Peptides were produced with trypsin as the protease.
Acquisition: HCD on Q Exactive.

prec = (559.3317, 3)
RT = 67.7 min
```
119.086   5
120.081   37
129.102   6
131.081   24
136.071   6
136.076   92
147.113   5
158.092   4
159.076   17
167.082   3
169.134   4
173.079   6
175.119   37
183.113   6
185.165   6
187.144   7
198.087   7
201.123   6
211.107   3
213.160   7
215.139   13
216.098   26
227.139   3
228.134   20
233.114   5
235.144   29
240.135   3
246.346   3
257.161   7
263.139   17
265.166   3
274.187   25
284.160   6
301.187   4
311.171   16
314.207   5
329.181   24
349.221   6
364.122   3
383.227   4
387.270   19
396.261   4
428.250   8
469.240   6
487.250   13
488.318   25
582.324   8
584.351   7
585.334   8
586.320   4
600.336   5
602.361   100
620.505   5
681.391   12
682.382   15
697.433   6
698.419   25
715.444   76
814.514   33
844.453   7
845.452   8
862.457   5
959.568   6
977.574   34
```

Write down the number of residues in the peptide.
Residues: 15.

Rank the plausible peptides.
SALNTLVYVLNTIVR (high, 99%)

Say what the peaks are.
175.12 = y1 +R | 274.19 = y2 +V | 387.27 = y3 +I | 488.32 = y4 +T | 602.36 = y5 +N | 715.44 = y6 +L | 814.51 = y7 +V | 977.57 = y8 +Y | 159.08 = b2 +SA | 487.25 = b5 +LNT | 600.34 = b6 +L | 158.09 = y1-NH3 | 257.16 = y2-NH3 | 584.35 = y5-H2O | 585.33 = y5-NH3 | 697.43 = y6-H2O | 698.42 = y6-NH3 | 349.22 = y6-H2O++ | 959.57 = y8-H2O | 469.24 = b5-H2O | 582.32 = b6-H2O | 681.39 = b7-H2O | 682.38 = b7-NH3 | 844.45 = b8-H2O | 131.08 = a2 | 185.17 = int(LV-CO) | 187.14 = int(TL-CO) | 198.09 = int(NT-H2O) | 213.16 = int(LV) | 215.14 = int(TL) | 216.10 = int(NT) | 228.13 = int(LN) | 235.14 = int(VY-CO) | 263.14 = int(VY) | 311.17 = int(LNT-H2O) | 314.21 = int(TLV) | 329.18 = int(LNT) | 428.25 = int(NTLV) | 136.08 = imm. Y